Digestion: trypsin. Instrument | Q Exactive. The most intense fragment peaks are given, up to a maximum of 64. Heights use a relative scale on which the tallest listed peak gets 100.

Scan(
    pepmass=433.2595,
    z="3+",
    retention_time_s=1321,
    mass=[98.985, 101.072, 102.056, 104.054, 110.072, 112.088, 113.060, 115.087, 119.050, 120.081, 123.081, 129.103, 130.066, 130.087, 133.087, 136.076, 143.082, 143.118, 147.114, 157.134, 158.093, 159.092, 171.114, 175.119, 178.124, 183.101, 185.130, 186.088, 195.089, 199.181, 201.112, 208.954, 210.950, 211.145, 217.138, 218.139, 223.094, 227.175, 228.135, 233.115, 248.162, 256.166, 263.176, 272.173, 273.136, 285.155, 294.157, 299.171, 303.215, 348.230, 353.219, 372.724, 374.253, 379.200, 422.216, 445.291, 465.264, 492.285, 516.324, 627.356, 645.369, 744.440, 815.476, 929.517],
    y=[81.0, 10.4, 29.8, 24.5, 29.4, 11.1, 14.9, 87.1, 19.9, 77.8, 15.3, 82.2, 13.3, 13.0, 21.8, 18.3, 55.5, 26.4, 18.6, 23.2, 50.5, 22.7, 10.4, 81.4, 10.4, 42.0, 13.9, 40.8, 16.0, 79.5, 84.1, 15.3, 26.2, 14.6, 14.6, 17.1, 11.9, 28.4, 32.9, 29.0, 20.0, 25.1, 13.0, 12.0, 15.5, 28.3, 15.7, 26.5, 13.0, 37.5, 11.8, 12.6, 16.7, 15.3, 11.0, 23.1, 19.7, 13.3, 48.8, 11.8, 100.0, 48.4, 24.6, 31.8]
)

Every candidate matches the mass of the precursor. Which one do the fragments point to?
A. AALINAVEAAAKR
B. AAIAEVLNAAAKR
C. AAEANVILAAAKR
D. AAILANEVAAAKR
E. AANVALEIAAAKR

The answer is A.

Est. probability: 0.99
Labelled peaks: y1 +R (175.119), y2 +K (303.215), y3 +A (374.253), y4 +A (445.291), y5 +A (516.324), y6 +E (645.369), y7 +V (744.440), y7^2 (372.724), y8 +A (815.476), y9 +N (929.517), y9^2 (465.264), b2 +AA (143.082), b3 +L (256.166), y1-NH3 (158.093), y6-H2O (627.356), a2 (115.087), int(NAV) (285.155), int(INA) (299.171), imm(E) (102.056), imm(R-NH3) (112.088)